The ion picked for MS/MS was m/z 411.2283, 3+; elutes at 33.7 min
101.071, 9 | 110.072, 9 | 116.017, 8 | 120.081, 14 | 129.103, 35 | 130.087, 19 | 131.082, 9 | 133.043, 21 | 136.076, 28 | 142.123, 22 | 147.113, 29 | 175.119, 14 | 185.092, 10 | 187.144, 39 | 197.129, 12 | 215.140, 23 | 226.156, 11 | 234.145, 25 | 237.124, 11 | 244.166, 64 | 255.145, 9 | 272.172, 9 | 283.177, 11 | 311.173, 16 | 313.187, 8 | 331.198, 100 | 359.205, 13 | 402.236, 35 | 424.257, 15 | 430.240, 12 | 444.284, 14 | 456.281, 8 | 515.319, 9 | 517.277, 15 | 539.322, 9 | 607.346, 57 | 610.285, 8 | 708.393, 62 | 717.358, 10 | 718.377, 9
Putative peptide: DKIVTC[+57.0215]IAPSK, 99%
Modified residues: carbamidomethylation on C6; Chemical formula: C53H94N14O17S; Monoisotopic mass: 1230.6642 Da; Source protein: cysteine-S-conjugate beta-lyase (CD630_26960, Q183D0); Taxon: Clostridioides difficile; Measured neutral mass: 1230.663 Da; Residues the ladder does not order: D1-V4, T5-C6
Peak identities:
147.11 → y1
234.15 → y2
331.20 → y3
402.24 → y4
515.32 → y5
456.28 → b4
717.36 → b6
129.10 → y1-H2O
130.09 → y1-NH3
313.19 → y3-H2O
539.32 → b5-H2O
133.04 → Imm-C(cam)

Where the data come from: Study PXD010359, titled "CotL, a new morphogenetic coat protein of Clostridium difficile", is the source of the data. The origin of the sample is Clostridioides difficile 630. Sample details: strain: 630; material: spores; extract: total spore proteins, urea 8 M. Proteins were cut into peptides with trypsin. Instrument: Q Exactive HF; fragmentation: HCD.